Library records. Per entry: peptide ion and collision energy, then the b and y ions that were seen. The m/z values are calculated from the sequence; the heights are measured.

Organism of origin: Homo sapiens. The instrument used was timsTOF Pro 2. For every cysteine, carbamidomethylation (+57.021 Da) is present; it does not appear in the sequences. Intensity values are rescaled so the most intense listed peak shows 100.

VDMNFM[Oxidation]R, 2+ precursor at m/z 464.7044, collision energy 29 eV
215.103 38 b2
322.154 49 y2
469.223 31 y3
583.266 74 y4
714.306 55 y5
829.333 100 y6

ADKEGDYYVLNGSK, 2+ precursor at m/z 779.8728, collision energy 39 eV
315.166 55 b3
405.209 80 y4
444.209 100 b4
501.230 99 b5
518.293 47 y5
616.257 61 b6
617.362 57 y6
779.321 98 b7
780.425 31 y7
942.384 70 b8
943.488 51 y8
1041.452 65 b9
1058.515 27 y9
1115.537 53 y10
1154.536 76 b10
1244.579 23 y11
1268.579 40 b11
1412.633 36 b13
1487.701 76 y13

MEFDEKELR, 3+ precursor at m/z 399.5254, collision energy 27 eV
288.203 45 y2
337.695 100 y5++
395.209 49 y6++
417.246 97 y3
545.341 75 y4
674.383 43 y5
789.410 30 y6
936.479 16 y7

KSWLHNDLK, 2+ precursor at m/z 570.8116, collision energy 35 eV
375.224 13 y3
489.267 66 y4
515.298 66 b4
626.326 47 y5
739.410 39 y6
766.399 49 b6
881.426 60 b7
925.489 30 y7
994.510 9 b8
1012.521 100 y8

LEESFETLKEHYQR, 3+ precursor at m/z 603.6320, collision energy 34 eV
243.134 43 b2
430.722 31 y6++
466.241 27 y3
537.788 29 y8++
602.309 39 y9++
603.300 23 y4
603.798 46 b10++
606.277 10 b5
675.844 27 y10++
719.360 36 y11++
732.342 19 y5
783.881 100 y12++
848.402 25 y13++
860.437 18 y6
973.521 25 y7
1074.569 31 y8

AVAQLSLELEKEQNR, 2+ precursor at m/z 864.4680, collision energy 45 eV
242.150 44 b3
370.208 48 b4
417.220 45 y3
483.293 35 b5
546.263 100 y4
570.325 95 b6
674.358 52 y5
683.409 31 b7
803.401 50 y6
812.451 49 b8
916.485 14 y7
925.535 46 b9
1045.527 36 y8
1054.578 33 b10
1158.611 41 y9
1182.673 27 b11
1245.643 44 y10
1311.715 25 b12
1358.727 22 y11
1557.823 18 y13

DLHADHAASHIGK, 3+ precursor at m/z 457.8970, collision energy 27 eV
317.218 59 y3
342.195 65 y7++
345.154 11 b6++
366.177 56 b3
380.672 36 b7++
410.725 75 y8++
437.214 44 b4
454.277 35 y4
468.238 63 y9++
503.757 100 y10++
541.309 38 y5
552.241 41 b5
572.286 29 y11++
612.346 75 y6
683.383 16 y7
689.300 25 b6
820.442 24 y8
831.374 15 b8
918.406 35 b9
935.469 24 y9
1055.465 14 b10

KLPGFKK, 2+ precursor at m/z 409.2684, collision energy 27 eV
422.276 52 y3
479.298 75 y4
543.329 56 b5
576.350 100 y5
671.424 83 b6
689.434 81 y6

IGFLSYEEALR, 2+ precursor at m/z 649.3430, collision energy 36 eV
318.181 80 b3
518.297 100 b5
617.325 69 y5
780.389 56 y6
867.421 69 y7
980.505 50 y8
1127.573 57 y9
1184.595 23 y10

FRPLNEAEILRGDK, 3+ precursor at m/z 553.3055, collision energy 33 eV
351.219 69 y6++
475.262 100 y4
479.243 62 b8++
514.314 57 b4
588.346 48 y5
628.357 59 b5
629.344 70 y11++
701.430 45 y6
756.402 93 b13++
757.399 27 b6
828.436 43 b7
830.473 56 y7
901.510 41 y8
1030.553 54 y9

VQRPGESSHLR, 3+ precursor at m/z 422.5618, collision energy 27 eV
288.203 18 y2
300.167 42 y5++
364.688 43 y6++
384.235 26 b3
421.212 3 b8++
425.262 12 y3
441.725 30 y8++
512.294 21 y4
519.776 25 y9++
583.805 100 y10++
599.326 26 y5
728.369 18 y6
754.384 21 b7
785.390 15 y7
882.443 22 y8

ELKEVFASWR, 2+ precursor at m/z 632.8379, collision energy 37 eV
448.230 61 y3
500.271 79 b4
519.267 20 y4
666.336 72 y5
765.404 100 y6
894.447 57 y7
1022.542 39 y8

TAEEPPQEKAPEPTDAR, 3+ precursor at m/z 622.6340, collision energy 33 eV
246.156 55 y2
302.135 100 b3
428.712 51 y8++
431.177 17 b4
492.759 38 y9++
559.283 43 y5
669.836 56 y12++
688.326 53 y6
718.362 94 y13++
753.341 56 b7
782.884 63 y14++
785.379 38 y7
847.405 61 y15++
856.416 26 y8
882.924 34 y16++
1113.553 23 y10
1241.612 7 y11
1307.611 20 b12